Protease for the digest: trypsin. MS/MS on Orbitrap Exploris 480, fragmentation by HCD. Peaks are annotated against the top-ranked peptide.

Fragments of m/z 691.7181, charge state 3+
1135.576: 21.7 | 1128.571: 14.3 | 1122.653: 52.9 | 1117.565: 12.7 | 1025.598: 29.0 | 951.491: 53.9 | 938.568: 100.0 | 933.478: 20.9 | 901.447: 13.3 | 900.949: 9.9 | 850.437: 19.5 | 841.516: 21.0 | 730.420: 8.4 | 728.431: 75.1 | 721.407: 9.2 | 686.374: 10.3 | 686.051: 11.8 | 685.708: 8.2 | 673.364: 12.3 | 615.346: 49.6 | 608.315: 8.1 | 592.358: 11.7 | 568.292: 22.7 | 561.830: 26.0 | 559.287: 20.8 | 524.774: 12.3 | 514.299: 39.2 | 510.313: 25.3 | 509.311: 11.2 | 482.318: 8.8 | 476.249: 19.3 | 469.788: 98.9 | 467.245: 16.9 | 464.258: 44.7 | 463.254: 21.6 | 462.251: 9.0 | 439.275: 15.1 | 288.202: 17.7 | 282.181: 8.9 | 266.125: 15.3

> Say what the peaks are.
* 288.20 = y2 +LR
* 514.30 = y4 +PE
* 615.35 = y5 +T
* 728.43 = y6 +L
* 841.52 = y7 +I
* 938.57 = y8 +P
* 469.79 = y8++
* 1025.60 = y9 +S
* 1122.65 = y10 +P
* 561.83 = y10++
* 266.13 = b2 +HQ
* 592.36 = b5 +KVV
* 721.41 = b6 +E
* 850.44 = b7 +E
* 951.49 = b8 +T
* 476.25 = b8++
* 524.77 = b9++ +P
* 1135.58 = b10 +S
* 568.29 = b10++
* 673.36 = b12++ +PI
* 933.48 = b8-H2O
* 467.25 = b8-H2O++
* 1117.57 = b10-H2O
* 559.29 = b10-H2O++
* 685.71 = p-H2O+++

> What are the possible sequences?
HQKVVEETPSPILTPELR [0.99]

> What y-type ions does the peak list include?
y2, y4, y5, y6, y7, y8, y9 and y10.

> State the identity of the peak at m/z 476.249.
The peak at m/z 476.249 is b8++: the first 8 residues (HQKVVEET), charge 2+.

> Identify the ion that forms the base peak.
The peak at m/z 938.568 is assigned to y8, which represents the last 8 residues (PILTPELR), charge 1+.

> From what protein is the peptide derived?
Propionyl-CoA carboxylase, alpha subunit (pccA, Q1DDA2), residues 237 to 254.